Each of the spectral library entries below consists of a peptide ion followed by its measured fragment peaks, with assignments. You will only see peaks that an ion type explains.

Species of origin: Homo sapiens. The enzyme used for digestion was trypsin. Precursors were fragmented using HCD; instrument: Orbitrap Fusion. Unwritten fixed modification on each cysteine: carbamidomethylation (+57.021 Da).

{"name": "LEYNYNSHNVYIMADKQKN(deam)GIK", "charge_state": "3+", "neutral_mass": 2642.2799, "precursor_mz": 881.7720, "mz_array": [215.140, 243.135, 278.114, 317.220, 406.201, 408.751, 432.247, 520.242, 560.345, 567.306, 617.783, 683.304, 688.403, 746.709, 801.060, 816.500, 844.076, 844.409, 875.781, 876.105, 923.977, 931.523, 971.994, 972.492, 981.005, 1002.563, 1054.037, 1062.536, 1106.524, 1111.054, 1115.591, 1119.563, 1133.605, 1135.476, 1192.588, 1201.098, 1234.554, 1246.680, 1265.616, 1397.620, 1409.754, 1510.721], "intensity_array": [80, 100, 32, 72, 17, 16, 64, 16, 14, 14, 15, 13, 16, 14, 59, 28, 14, 24, 15, 37, 25, 24, 14, 20, 58, 40, 15, 44, 14, 17, 13, 43, 57, 17, 27, 53, 33, 27, 16, 32, 30, 20], "ion": ["a2+", "b2+", "internal YN", "y3+", "b3+", "y7++", "y4+", "b4+", "y5+", "y10++", "b10++", "b5+", "y6+", "y19+++", "y20+++", "y7+", "y21+++", "y21+++ isotope", "p-H2O+++", "p-NH3+++", "y16++", "y8+", "y17-H2O++", "y17-NH3++", "y17++", "y9+", "y18-NH3++", "y18++", "b18++", "y19-NH3++", "y10-H2O+", "y19++", "y10+", "b9+", "y20-NH3++", "y20++", "b10+", "y11+", "y21++", "b11+", "y12+", "b12+"]}
Posterior probability: 99%

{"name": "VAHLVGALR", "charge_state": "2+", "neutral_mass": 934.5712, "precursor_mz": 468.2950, "mz_array": [72.082, 86.097, 110.072, 112.088, 143.118, 158.094, 171.114, 175.120, 181.109, 209.104, 223.156, 251.152, 271.177, 288.204, 290.162, 308.173, 322.190, 359.244, 383.242, 393.263, 399.236, 416.263, 418.760, 421.258, 515.332, 520.326, 611.390, 628.417, 648.381, 765.475, 836.518], "intensity_array": [29, 38, 74, 2, 20, 3, 8, 23, 2, 19, 18, 28, 4, 2, 6, 59, 9, 2, 89, 6, 2, 42, 24, 13, 100, 4, 2, 99, 2, 20, 4], "ion": ["immonium V", "immonium L/I", "immonium H", "immonium R-NH3", "a2+", "y1-NH3+", "b2+", "y1+", "internal AH-CO", "internal AH", "internal HL-CO", "internal HL", "y2-NH3+", "y2+", "b3-H2O+", "b3+", "internal AHL", "y3+", "y7++", "a4+", "y4-NH3+", "y4+", "y8++", "b4+", "y5+", "b5+", "y6-NH3+", "y6+", "b7+", "y7+", "y8+"]}
Posterior probability: 99%